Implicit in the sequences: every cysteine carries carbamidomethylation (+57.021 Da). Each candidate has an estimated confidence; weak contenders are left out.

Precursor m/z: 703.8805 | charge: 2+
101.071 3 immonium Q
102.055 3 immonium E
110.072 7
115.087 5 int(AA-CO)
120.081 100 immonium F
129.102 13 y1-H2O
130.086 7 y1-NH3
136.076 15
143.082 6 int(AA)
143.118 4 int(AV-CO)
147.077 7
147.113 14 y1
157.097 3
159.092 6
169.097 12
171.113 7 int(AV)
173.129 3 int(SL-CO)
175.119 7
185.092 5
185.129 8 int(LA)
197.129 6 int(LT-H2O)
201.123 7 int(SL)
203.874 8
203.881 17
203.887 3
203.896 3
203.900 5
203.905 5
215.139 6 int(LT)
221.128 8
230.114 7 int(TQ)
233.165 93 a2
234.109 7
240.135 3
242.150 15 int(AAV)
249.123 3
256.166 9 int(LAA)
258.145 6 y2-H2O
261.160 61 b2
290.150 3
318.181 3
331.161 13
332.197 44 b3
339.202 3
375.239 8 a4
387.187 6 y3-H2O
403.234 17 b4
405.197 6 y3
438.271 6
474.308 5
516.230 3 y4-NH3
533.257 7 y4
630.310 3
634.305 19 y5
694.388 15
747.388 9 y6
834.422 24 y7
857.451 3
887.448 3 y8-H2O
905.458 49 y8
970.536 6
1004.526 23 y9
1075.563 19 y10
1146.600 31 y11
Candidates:
1. FLAAVASLTQEEK: 99%
Mods: none
Chemical formula: C63H103N15O21
Precursor error: +0.8 ppm
Intensity explained: 78%
Precursor neutral mass: 1405.746 Da
Peptide ends: one end was not made by the enzyme
Stretches of unproven order: F1-L2

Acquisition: Proteins were subjected to digestion with trypsin. Mass spectrometer used: Q Exactive.